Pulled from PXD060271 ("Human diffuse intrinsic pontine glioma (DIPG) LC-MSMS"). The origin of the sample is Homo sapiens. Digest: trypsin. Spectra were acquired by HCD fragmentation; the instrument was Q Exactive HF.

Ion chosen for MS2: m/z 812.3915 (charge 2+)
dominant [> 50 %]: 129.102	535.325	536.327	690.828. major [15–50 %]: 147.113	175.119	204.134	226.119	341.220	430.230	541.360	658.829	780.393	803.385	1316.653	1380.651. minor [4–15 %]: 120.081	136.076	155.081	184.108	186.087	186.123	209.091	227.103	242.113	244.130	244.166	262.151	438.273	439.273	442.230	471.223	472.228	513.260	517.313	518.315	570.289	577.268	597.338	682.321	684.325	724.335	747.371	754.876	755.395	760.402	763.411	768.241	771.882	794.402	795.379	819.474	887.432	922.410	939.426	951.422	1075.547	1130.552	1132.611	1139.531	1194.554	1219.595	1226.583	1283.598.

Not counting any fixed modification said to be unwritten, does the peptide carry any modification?
Yes. To be listed: oxidation on M11.

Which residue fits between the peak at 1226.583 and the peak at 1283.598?
The spacing comes out at 57.015. That corresponds to glycine (G), residue mass 57.021.

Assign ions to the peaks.
- y13^2, 690.828
- y1-H2O, 129.102
- y13-CH4SO^2, 658.829
- y4, 430.230
- y13, 1380.651
- y13-CH4SO, 1316.653
- precursor-CH4SO^2, 780.393
- b2-H2O, 226.119
- y2, 204.134
- y1, 147.113
- precursor-H2O^2, 803.385
- y8, 939.426
- y14^2, 754.876
- y12, 1283.598
- b11, 1194.554
- b2, 244.130
- y7-CH4SO, 747.371
- y10, 1139.531
- y12-CH4SO, 1219.595
- int PGSSLQ, 570.289
- y5, 577.268
- y8-NH3, 922.410
- int PGSSL, 442.230
- y6, 724.335
- y13-NH3^2, 682.321
- F immonium, 120.081
- y11, 1226.583
- b2-NH3, 227.103
- int PGS, 242.113
- y10-CH4SO, 1075.547
- b11-CH4SO, 1130.552
- y2-H2O, 186.123

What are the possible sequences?
#1 DKPGSSLQSFM[+15.9949]PEGK (99%)

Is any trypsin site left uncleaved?
No missed sites.